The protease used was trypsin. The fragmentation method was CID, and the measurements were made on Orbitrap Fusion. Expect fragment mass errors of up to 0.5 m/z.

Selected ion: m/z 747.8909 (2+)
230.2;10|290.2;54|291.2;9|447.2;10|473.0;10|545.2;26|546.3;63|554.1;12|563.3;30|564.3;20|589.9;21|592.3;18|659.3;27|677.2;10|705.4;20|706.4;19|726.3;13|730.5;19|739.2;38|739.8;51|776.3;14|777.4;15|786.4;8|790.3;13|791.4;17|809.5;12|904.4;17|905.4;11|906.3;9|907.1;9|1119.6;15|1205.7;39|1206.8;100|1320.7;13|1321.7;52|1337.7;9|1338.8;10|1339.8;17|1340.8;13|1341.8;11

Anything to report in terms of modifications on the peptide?
Yes, the peptide has a TMT 6/10/11-plex tag on the N-terminus.

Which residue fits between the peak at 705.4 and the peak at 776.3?
Gap: 70.9 | Match: alanine (A) | Residue mass: 71.0

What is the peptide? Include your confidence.
#1 [+229.1629]-FNTIAQSVDDR: very high

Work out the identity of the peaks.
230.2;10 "?"|290.2;54 "y2+"|291.2;9 "?"|447.2;10 "?"|473.0;10 "?"|545.2;26 "?"|546.3;63 "?"|554.1;12 "?"|563.3;30 "?"|564.3;20 "?"|589.9;21 "?"|592.3;18 "b3+"|659.3;27 "?"|677.2;10 "?"|705.4;20 "b4+"|706.4;19 "?"|726.3;13 "?"|730.5;19 "?"|739.2;38 "parent-H2O++"|739.8;51 "parent-NH3++"|776.3;14 "b5+"|777.4;15 "?"|786.4;8 "?"|790.3;13 "y7+"|791.4;17 "?"|809.5;12 "?"|904.4;17 "b6+"|905.4;11 "b6+ 13C"|906.3;9 "?"|907.1;9 "?"|1119.6;15 "?"|1205.7;39 "b9+"|1206.8;100 "?"|1320.7;13 "b10+"|1321.7;52 "?"|1337.7;9 "?"|1338.8;10 "?"|1339.8;17 "?"|1340.8;13 "?"|1341.8;11 "?"